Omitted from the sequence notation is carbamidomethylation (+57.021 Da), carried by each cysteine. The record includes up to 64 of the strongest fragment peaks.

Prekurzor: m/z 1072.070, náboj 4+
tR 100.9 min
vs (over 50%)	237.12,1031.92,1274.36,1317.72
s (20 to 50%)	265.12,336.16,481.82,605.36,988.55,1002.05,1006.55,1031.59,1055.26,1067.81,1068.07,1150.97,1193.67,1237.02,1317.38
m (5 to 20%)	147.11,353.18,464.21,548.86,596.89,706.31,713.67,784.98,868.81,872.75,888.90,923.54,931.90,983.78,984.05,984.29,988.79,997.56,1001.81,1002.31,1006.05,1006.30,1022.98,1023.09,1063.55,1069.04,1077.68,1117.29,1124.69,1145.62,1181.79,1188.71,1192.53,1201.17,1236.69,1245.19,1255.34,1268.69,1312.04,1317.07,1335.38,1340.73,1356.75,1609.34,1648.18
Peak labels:
y1: 147.11
a2: 237.12
b2: 265.12
b3: 336.16
b4: 464.21
y5: 605.36
b7: 706.31
y16(2+): 923.54
y28(3+): 1031.59
y28(3+) iso1: 1031.92
y29(3+): 1055.26
y30(3+): 1117.29
y31(3+): 1150.97
b11: 1192.53
y32(3+): 1193.67
y22(2+): 1201.17
y34(3+): 1255.34
y35(3+): 1274.36
y36(3+): 1317.07
y37(3+): 1340.73
Best match: TYAQGGQQTWAPERPLVGVNGLDVTSLRPFDLVIPFTIK via the M+1 peak
Estimated probability: 0.45
Not ruled out: TYAQGGQQTWAPERPLVGVN[Deamidated]GLDVTSLRPFDLVIPFTIK (confidence 0.40); TYAQGGQQ[Deamidated]TWAPERPLVGVNGLDVTSLRPFDLVIPFTIK (confidence 0.05)
Source protein: Filamin-A (FLNA, P21333)
Position in protein: 1762-1800
Neutral mass: 4284.251 Da (M+1 peak)

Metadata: The material is from Homo sapiens. Which fragmentation method? HCD.